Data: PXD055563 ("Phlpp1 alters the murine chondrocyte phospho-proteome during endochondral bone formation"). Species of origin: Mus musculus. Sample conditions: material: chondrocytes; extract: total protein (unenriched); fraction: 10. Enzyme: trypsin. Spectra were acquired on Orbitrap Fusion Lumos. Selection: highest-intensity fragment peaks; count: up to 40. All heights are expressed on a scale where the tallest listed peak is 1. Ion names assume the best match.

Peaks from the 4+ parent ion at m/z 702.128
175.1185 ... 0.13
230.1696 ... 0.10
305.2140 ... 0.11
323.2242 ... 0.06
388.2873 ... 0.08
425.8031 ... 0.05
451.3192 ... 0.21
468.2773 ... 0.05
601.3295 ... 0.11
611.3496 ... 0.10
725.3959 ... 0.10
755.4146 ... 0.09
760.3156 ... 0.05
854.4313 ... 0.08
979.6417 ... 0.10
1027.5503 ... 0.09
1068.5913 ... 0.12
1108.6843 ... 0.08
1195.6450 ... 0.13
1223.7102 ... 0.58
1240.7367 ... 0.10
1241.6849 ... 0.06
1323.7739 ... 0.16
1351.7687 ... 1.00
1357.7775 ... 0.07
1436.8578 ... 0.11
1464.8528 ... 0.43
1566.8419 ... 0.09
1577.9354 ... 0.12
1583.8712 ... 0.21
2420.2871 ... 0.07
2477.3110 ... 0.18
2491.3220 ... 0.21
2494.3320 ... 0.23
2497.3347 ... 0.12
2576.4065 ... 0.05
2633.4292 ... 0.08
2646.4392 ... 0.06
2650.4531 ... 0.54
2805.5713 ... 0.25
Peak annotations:
mz,ion
451.3192,y1 +K(tmtpro)
611.3496,y2 +C(cam)
725.3959,y3 +N
425.8031,b2^2 +(tmtpro)-K(tmtpro)L
979.6417,b3 +E
1108.6843,b4 +E
1223.7102,b5 +D
1351.7687,b6 +Q
1464.8528,b7 +I
1577.9354,b8 +I
1323.7739,a6
1436.8578,a7
305.2140,whole tag
Candidate: (tmtpro)-K(tmtpro)LEEDQIIMEDQNC(cam)K(tmtpro) - 0.99
PTMs: a TMTpro tag on the N-terminus, a TMTpro tag on K1, carbamidomethylation on C14 and a TMTpro tag on K15; Formula: C101[13C]21H204N24[15N]6O39S2; Intensity explained: 48%; Bonds covered: 10 of 14; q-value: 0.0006; Protein: Myosin-9 (Myh9, Q8VDD5); Position in protein: 975-989; Species: Mus musculus; Neutral mass: 2804.483 Da; Order taken from the database: K1-L2, M9-Q12